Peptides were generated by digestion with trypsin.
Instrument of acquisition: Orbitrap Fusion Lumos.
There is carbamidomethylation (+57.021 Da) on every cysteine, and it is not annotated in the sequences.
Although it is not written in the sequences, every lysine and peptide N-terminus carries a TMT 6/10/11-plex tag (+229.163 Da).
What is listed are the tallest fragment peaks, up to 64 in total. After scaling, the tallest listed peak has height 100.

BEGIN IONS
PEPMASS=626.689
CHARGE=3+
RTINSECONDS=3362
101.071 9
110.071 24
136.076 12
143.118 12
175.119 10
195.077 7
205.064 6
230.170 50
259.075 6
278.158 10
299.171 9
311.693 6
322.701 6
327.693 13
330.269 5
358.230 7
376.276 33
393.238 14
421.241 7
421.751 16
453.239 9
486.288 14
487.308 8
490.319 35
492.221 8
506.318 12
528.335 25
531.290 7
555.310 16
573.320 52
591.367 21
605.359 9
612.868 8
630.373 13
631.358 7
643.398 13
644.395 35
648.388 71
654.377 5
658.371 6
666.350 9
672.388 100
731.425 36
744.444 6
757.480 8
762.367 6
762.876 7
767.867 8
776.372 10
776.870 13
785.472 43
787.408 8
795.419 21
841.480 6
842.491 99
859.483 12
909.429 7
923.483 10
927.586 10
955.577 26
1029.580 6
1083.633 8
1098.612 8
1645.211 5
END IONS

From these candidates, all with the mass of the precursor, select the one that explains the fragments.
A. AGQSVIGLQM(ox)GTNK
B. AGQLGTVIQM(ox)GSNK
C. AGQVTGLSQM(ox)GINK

Candidate A, AGQSVIGLQM(ox)GTNK.

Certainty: 99%
Matched peaks:
y1: 376.28
y2: 490.32
y3: 591.37
y4: 648.39
y5: 795.42
y6: 923.48
b2: 358.23
b3: 486.29
b4: 573.32
b5: 672.39
b6: 785.47
b7: 842.49
b8: 955.58
b9: 1083.63
y4-H2O: 630.37
y4-NH3: 631.36
y5-CH4SO: 731.43
y6-CH4SO: 859.48
y6-H2O^2: 453.24
b4-H2O: 555.31
b5-H2O: 654.38
a5: 644.40
a6: 757.48
a8: 927.59
precursor-CH4SO^3: 605.36
int(M(ox)G): 205.06
int(GLQ): 299.17
immonium Q: 101.07
intact tag: 230.17